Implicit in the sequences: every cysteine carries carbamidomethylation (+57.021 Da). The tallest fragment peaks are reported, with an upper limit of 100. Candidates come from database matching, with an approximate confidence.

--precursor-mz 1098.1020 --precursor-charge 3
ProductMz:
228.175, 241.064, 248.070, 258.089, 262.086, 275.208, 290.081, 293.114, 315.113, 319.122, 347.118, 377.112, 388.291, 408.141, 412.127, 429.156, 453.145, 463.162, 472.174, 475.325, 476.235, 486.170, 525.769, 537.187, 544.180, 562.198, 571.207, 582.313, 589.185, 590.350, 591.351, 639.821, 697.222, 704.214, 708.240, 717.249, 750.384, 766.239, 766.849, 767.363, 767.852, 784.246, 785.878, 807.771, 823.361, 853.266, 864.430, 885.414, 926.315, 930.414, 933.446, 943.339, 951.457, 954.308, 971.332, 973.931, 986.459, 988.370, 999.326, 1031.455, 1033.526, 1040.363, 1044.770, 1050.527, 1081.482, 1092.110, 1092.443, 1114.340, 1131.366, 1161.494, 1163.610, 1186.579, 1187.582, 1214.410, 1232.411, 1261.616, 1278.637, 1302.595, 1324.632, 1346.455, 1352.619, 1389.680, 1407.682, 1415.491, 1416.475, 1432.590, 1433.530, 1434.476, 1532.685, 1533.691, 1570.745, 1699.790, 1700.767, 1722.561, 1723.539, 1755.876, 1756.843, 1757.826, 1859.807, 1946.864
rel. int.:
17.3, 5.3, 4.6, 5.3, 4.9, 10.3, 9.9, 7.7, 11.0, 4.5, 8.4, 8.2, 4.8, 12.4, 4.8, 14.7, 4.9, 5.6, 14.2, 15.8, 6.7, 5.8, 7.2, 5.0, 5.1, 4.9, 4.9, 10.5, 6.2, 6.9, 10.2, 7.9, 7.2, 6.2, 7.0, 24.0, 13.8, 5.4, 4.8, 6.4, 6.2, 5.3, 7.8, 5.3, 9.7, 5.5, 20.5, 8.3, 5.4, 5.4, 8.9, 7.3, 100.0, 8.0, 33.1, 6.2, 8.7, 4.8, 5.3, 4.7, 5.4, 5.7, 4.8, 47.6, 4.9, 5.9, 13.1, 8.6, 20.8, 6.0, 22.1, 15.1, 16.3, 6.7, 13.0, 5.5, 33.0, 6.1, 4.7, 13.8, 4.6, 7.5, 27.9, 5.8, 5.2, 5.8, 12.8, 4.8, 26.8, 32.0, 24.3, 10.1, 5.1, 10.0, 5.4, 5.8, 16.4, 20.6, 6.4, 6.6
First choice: CPGNCDN[-17.0265]GLCTNSCEYEDLVSNCDSLKK, 70%
Measured neutral mass: 3291.284 Da
Interpreted peaks: y8 at 951.46, y9 at 1050.53, b9 at 971.33, y11 at 1278.64, y12 at 1407.68, y13 at 1570.75, y10 at 1163.61, b10 at 1131.37, y7 at 864.43, y4 at 475.33, b4 at 429.16, y6 at 750.38, b12 at 1346.46, p-NH3+++ at 1092.44, b11 at 1232.41, YED internal at 408.14, b3 at 315.11, y10++ at 582.31, y2 at 275.21, y14 at 1699.79, b15 at 1722.56, CE internal at 290.08, y8-H2O at 933.45, b10-NH3 at 1114.34, SCE internal at 377.11, b9-NH3 at 954.31, y11++ at 639.82, y13++ at 785.88, EY internal at 293.11, y12-H2O at 1389.68, a9 at 943.34, y9++ at 525.77, y5 at 590.35, y8++ at 476.24, b11-H2O at 1214.41, y16 at 1946.86, y15 at 1859.81, y16++ at 973.93, b5 at 589.19, b6 at 704.21, y19++ at 1161.49, p-H2O+++ at 1092.11, y24++ at 1432.59, b13-H2O at 1415.49, CTNS internal at 463.16, y11-NH3 at 1261.62, y15++ at 930.41, b2 at 258.09, b13-NH3 at 1416.48, PGNCD internal at 544.18, EYED internal at 537.19, CT internal at 262.09, CEY internal at 453.15, y18++ at 1081.48, y3 at 388.29, b4-NH3 at 412.13, SC internal at 248.07

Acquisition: Organism of origin: Equus caballus. The sample: material: seminal plasma. Protease: trypsin. The spectra come from Q Exactive HF, and fragmentation was by HCD.